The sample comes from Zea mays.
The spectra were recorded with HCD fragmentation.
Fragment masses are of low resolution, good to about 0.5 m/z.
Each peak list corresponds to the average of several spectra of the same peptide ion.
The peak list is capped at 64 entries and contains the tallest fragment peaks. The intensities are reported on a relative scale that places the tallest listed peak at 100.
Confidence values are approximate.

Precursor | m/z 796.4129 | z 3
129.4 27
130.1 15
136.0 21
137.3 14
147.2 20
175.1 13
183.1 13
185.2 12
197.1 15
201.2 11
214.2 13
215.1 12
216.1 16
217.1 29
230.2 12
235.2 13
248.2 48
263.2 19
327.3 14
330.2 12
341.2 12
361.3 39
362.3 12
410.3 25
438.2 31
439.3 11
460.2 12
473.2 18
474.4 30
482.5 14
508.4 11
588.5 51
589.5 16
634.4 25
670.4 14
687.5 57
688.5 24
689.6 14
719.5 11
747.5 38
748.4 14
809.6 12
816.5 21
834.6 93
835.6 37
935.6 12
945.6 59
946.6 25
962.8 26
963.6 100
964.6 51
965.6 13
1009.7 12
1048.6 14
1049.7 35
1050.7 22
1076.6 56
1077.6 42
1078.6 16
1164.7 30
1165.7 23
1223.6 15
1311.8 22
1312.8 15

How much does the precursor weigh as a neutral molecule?
2386.217 Da, which is the difference m/z − 1.00728 multiplied by 3.

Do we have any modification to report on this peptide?
Modifications to report: none.

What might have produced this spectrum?
GDQHPVLSEIFDSQFVNLLTK
Match probability: 99%

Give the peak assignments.
963.6 is b9 | 834.6 is y7 | 945.6 is b9-H2O | 687.5 is y6 | 1076.6 is b10 | 964.6 is b9 iso1 | 588.5 is y5 | 248.2 is y2 | 1077.6 is b10 iso1 | 361.3 is y3 | 747.5 is b7 | 835.6 is y7 iso1 | 1049.7 is y9 | 438.2 is b4 | 1164.7 is y10 | 474.4 is y4 | 962.8 is y8 | 634.4 is b6 | 946.6 is b9-H2O iso1 | 410.3 is a4 | 688.5 is y6 iso1 | 1050.7 is y9 iso1 | 1311.8 is y11 | 816.5 is b8-H2O or y7-H2O | 147.2 is y1 | 589.5 is y5 iso1 | 1223.6 is b11 | 1312.8 is y11 iso1 | 748.4 is b7 iso1 | 482.5 is b9^2+ | 230.2 is y2-H2O | 362.3 is y3 iso1 | 439.3 is b4 iso1 | 719.5 is a7

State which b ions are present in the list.
b4, b6, b7, b9, b10 and b11.

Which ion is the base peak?
m/z 963.6 is assigned as b9, that is, the first 9 residues (GDQHPVLSE), charge 1+.